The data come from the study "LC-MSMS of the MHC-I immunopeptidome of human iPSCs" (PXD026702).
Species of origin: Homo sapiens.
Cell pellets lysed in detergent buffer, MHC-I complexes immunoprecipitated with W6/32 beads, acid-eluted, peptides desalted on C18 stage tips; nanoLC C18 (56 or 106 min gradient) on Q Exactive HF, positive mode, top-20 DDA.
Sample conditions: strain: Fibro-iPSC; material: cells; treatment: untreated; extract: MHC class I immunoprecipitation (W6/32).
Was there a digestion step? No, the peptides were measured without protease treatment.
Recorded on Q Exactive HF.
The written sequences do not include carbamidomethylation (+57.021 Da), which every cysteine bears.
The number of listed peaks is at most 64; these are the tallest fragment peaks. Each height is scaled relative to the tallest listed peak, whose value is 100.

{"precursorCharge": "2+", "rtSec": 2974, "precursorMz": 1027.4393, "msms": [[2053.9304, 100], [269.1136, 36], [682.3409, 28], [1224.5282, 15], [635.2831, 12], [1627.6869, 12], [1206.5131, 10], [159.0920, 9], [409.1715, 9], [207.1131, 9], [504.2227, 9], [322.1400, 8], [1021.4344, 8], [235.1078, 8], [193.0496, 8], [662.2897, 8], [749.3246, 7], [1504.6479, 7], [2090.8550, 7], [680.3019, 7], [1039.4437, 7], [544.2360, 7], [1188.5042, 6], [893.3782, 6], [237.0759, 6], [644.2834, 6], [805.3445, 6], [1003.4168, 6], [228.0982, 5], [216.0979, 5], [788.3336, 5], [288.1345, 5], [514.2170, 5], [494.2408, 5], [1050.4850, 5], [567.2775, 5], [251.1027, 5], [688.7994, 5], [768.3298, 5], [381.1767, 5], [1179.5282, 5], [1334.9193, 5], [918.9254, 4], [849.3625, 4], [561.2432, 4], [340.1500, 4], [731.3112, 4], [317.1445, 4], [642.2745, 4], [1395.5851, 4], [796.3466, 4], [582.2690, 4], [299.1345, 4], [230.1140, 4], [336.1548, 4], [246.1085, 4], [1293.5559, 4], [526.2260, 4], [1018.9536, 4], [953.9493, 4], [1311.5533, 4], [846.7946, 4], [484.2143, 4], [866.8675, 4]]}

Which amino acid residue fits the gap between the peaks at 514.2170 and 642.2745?
The spacing of 128.0575 matches glutamine (Q), whose residue mass is 128.0586.

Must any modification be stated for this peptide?
No modifications to list.

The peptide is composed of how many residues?
It has 20 residues.

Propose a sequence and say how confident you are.
- FSTWGTSGSQGQSTQSSAYS [very strong]

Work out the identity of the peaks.
159.09 = imm(W); 207.11 = a2; 228.10 = int GTS-H2O; 235.11 = b2; 246.11 = int GTS; 251.10 = y2-H2O; 269.11 = y2; 299.13 = int QST-H2O; 317.14 = int QST; 322.14 = y3-H2O; 336.15 = b3; 340.15 = y3; 409.17 = y4-H2O; 504.22 = b4-H2O; 514.22 = y5; 561.24 = b5-H2O; 642.27 = y6; 662.29 = b6-H2O; 680.30 = b6; 749.32 = b7-H2O; 893.38 = b9-H2O; 1021.43 = b10-H2O; 1039.44 = b10; 1206.51 = b12-H2O; 1224.53 = b12; 1293.56 = b13-H2O; 1311.55 = b13; 1395.59 = b14-NH3; 1627.69 = b16

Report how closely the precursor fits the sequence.
m/z calculated: 1027.4403. Resulting error: -1.0 ppm.

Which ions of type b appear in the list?
b2, b3, b6, b10, b12, b13 and b16.

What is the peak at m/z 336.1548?
The peak at m/z 336.1548 is assigned to b3, which represents the first 3 residues (FST), charge 1+.